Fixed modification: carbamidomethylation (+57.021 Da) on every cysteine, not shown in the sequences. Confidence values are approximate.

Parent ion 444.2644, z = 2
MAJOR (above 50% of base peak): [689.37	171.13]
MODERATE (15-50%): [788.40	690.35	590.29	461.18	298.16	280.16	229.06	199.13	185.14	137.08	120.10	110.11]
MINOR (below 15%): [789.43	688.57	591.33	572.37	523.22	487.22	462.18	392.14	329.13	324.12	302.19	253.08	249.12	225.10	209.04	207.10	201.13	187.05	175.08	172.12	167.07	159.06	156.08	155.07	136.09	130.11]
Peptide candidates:
  VVVEYLR[Label:13C(6)15N(4)] (prob. 0.99)
Molecular formula: C35[13C]6H68N6[15N]4O11
Theoretical neutral mass: 886.5152 Da
Mass error: -1.0 ppm
From protein: Exocyst complex component 3 (EXOC3, O60645)
Taxon: Homo sapiens
Neutral mass: 886.514 Da
Peak annotations: y5 at 689.37 | a2 at 171.13 | y5 M+1 at 690.35 | y1 at 185.14 | y4 at 590.29 | b2 at 199.13 | y3 at 461.18 | y2 or b3 at 298.16 | y6 at 788.40 | b3-18 or y2-18 at 280.16 | immonium Y at 136.09 | y1-18 at 167.07 | y4 M+1 at 591.33 | y6 M+1 at 789.43 | y3 M+1 at 462.18

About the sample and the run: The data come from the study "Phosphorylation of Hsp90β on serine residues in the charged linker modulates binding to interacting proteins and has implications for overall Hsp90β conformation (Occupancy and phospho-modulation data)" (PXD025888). Sample source (organism): Homo sapiens. Data were collected on Orbitrap Fusion. Fragment m/z values are accurate only to about 0.5.